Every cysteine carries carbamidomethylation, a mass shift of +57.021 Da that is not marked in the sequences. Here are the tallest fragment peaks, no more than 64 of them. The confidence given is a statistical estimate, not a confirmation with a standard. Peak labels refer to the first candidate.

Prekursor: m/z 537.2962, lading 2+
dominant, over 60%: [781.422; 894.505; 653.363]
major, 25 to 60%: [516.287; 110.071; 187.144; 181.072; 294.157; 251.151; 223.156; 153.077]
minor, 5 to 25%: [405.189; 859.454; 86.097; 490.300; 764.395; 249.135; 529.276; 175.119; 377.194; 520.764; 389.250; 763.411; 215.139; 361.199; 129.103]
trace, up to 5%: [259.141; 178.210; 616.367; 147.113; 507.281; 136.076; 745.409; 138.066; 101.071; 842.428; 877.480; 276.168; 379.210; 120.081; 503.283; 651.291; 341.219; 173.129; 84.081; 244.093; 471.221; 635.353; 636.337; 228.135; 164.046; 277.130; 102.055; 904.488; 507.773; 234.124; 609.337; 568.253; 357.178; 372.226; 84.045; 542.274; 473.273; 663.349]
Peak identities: 84.045 [imm(Q-NH3)]; 86.097 [imm(L/I)]; 101.071 [imm(Q)]; 110.071 [imm(H)]; 136.076 [imm(Y)]; 175.119 [y1]; 187.144 [TL-CO internal]; 215.139 [TL internal]; 259.141 [y2-NH3]; 276.168 [y2]; 372.226 [y3-NH3]; 389.250 [y3]; 473.273 [y4-NH3]; 490.300 [y4]; 635.353 [y5-H2O]; 636.337 [y5-NH3]; 653.363 [y5]; 763.411 [y6-H2O]; 764.395 [y6-NH3]; 781.422 [y6]; 877.480 [y7-NH3]; 894.505 [y7]
Best match: [Acetyl]-HLQYTLTR, 0.90
Monoisotopic mass: 1072.5665 Da | Mass error: +10.5 ppm | Matched intensity: 55% | Order not fixed by the main ion series: none

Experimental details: The sample under study is from Borreliella burgdorferi. Experimental condition: run type: fraction series; strain: B31-5A4; extract: total proteome, high pH reversed-phase fractionation; fraction: fraction 6.